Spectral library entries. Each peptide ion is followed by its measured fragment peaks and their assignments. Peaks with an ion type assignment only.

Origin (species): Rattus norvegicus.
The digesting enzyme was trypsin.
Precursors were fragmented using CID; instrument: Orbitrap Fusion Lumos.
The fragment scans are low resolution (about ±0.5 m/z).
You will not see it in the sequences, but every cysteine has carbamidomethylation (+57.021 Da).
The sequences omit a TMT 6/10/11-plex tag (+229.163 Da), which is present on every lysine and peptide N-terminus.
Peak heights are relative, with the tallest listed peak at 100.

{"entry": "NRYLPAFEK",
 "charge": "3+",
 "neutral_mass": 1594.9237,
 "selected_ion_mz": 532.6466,
 "msms": [[376.26, 78, "y1"], [377.14, 13, "y1 13C"], [500.25, 29, "b2"], [505.43, 100, "y2"], [526.61, 71, "prec-H2O³⁺"], [546.40, 14, "b7²⁺"], [610.90, 63, "b8²⁺"], [652.38, 37, "y3"], [820.43, 23, "y5"]]}
Chance of being right: 0.99

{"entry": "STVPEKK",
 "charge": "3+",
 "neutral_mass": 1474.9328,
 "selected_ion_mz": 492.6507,
 "msms": [[317.16, 12, "b1"], [367.36, 65, "y2²⁺"], [376.19, 9, "y1"], [418.25, 15, "b2"], [480.45, 100, "y4²⁺"], [486.63, 52, "prec-H2O³⁺"], [517.27, 30, "b3"], [518.26, 7, "b3 13C"], [529.90, 18, "y5²⁺"], [550.81, 13, "b6²⁺"], [580.55, 38, "y6²⁺"], [743.38, 18, "b5"], [959.57, 13, "y4"], [960.62, 4, "y4 13C"], [1159.72, 9, "y6"]]}
Chance of being right: 0.99

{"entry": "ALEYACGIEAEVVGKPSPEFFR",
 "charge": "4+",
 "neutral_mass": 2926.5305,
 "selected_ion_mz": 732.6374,
 "msms": [[647.47, 22, "y9²⁺"], [695.38, 8, "y5"], [718.95, 24, "b11²⁺"], [768.60, 47, "b12²⁺"], [777.37, 5, "b5"], [818.11, 57, "b13²⁺"], [846.61, 31, "y13²⁺ or b14²⁺"], [879.44, 100, "y7"], [880.42, 38, "y7 13C"], [1025.24, 13, "b15²⁺"], [1107.60, 4, "b8"]]}
Chance of being right: 0.99

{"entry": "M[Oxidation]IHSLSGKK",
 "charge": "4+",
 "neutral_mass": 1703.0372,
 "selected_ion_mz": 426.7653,
 "msms": [[314.26, 26, "b3²⁺"], [357.78, 23, "b4²⁺"], [395.81, 16, "y3²⁺"], [414.40, 7, "b5²⁺"], [422.18, 82, "prec-H2O⁴⁺"], [439.37, 69, "y4²⁺"], [490.16, 10, "b2"], [495.93, 42, "y5²⁺"], [539.45, 100, "y6²⁺"]]}
Chance of being right: 0.95